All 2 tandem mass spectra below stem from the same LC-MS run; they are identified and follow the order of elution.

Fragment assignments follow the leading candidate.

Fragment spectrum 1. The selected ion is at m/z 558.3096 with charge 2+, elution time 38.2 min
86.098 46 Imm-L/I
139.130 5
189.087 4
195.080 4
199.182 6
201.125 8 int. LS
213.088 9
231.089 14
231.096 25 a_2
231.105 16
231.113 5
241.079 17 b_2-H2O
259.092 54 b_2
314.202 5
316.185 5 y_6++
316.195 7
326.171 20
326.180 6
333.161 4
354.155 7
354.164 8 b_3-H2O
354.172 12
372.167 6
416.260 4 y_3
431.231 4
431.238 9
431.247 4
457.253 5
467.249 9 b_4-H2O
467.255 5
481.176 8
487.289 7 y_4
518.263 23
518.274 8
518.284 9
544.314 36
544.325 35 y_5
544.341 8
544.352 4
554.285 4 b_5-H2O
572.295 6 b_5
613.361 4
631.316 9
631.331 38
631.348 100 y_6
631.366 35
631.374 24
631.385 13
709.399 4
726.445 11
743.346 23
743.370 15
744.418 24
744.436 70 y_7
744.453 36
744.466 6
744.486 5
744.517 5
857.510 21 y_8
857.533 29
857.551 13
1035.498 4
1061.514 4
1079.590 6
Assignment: EEILSGAQRI [firm, 99%]
Modified residues: none

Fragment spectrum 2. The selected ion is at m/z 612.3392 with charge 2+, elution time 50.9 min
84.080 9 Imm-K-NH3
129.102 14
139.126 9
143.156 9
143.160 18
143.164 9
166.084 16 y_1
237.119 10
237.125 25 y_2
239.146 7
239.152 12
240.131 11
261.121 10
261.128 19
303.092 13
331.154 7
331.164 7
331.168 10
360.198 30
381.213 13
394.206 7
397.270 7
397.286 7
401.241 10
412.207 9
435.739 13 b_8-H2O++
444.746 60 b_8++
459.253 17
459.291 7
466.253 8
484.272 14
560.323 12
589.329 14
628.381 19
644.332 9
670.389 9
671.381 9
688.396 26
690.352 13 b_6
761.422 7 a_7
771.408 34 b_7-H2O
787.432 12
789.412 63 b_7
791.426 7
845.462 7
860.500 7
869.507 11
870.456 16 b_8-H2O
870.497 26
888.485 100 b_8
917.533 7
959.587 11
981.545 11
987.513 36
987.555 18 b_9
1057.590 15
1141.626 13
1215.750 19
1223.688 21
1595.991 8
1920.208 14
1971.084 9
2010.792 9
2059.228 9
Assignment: AEKTPYVVVAF [firm, 99%]
Modified residues: none

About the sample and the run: Derived from Homo sapiens. Which protease was used? None; the peptides were measured undigested. These spectra were measured on TripleTOF 5600.